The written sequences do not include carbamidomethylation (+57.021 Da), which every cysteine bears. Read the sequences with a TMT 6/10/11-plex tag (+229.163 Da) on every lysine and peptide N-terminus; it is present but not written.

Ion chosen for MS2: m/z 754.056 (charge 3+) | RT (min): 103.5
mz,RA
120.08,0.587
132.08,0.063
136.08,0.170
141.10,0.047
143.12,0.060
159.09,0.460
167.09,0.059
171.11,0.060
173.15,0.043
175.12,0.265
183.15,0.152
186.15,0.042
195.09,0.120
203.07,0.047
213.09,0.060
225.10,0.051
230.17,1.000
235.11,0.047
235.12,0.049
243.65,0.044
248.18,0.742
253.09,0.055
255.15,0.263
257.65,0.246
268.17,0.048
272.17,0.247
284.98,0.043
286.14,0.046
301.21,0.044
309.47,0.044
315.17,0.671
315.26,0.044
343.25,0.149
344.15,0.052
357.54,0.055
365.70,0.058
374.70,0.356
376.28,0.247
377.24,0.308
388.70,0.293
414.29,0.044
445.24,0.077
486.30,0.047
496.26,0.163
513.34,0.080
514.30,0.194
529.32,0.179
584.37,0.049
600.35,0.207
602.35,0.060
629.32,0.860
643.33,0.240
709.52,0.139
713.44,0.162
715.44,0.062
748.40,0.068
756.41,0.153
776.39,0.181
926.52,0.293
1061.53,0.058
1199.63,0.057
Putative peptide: FHDFLGDSWGILFSHPR (confident)
Elemental formula: C105[13C]4H151N26[15N]O26; Backbone bonds with an ion: 12 of 16; Protein match: Peroxiredoxin-6 (Prdx6, O08709); Species: Mus musculus; Neutral mass: 2259.146 Da; Order taken from the database: G6-D7, S8-W9, G10-I11, S14-H15
Labelled peaks:
120.08	imm F
143.12	internal-LG-CO
159.09	imm W
171.11	internal-LG
175.12	y1
203.07	internal-DS
225.10	internal-SH
230.17	cleaved tag
235.11	internal-FS
235.12	internal-HP
253.09	internal-HD
255.15	y2-NH3
257.65	b2++
272.17	y2
286.14	internal-LGD
315.17	b3++
377.24	b1
388.70	b4++
445.24	b5++
486.30	a2
496.26	y4
514.30	b2
629.32	b3
643.33	y5
748.40	a4
756.41	y6
776.39	b4
926.52	y8
1061.53	b7
1199.63	y10

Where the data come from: The sample was obtained from Mus musculus. Digestion: trypsin. The mass spectrometer was Q Exactive HF.